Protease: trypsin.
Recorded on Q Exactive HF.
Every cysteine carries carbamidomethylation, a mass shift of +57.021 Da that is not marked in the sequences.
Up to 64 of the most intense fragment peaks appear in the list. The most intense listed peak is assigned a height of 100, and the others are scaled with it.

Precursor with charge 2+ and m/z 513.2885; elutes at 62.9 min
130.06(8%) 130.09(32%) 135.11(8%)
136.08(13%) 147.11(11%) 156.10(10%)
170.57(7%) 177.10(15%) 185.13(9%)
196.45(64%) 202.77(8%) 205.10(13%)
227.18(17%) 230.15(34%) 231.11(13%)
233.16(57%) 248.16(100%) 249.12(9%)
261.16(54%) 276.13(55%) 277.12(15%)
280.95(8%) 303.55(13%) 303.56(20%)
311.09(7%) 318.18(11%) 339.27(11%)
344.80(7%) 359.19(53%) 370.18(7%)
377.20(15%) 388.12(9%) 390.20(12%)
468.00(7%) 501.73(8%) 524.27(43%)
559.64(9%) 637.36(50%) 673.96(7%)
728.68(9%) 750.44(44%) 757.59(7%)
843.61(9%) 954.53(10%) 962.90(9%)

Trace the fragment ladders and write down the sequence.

For the precursor at m/z 513.2885 in charge state 2+, the neutral mass is 1024.562 Da.

From a start of water plus a proton (19.018), the y ions read from the C-terminal end:
y1 147.11: +128.09 = K
y2 248.16: +101.05 = T
y3 377.20: +129.04 = E
y4 524.27: +147.07 = F
y5 637.36: +113.09 = L/I
y6 750.44: +113.08 = L/I
y8 954.53: +204.09 = a gap (could be F + G, in either order)
Remainder from the last y ion to MH+: 71.04 = A

From these steps alone: A{204.09}LLFETK. L is written for L/I.

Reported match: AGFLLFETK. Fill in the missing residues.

204.09 Da is GF, whose residues add up to 204.090.
Whole peptide: calculated 1024.559 Da, measured 1024.562.

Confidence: 99%
Labelled peaks: y2 at 248.16, int. FL-CO at 233.16, b3 at 276.13, int. FL at 261.16, y3-H2O at 359.19, y5 at 637.36, y6 at 750.44, y4 at 524.27, y2-H2O at 230.15, y1-NH3 at 130.09, int. LL at 227.18, y3 at 377.20, int. GF-CO at 177.10, int. FE at 277.12, int. GF at 205.10, int. LFE at 390.20, int. GFL at 318.18, y1 at 147.11, y8 at 954.53, int. FE-CO at 249.12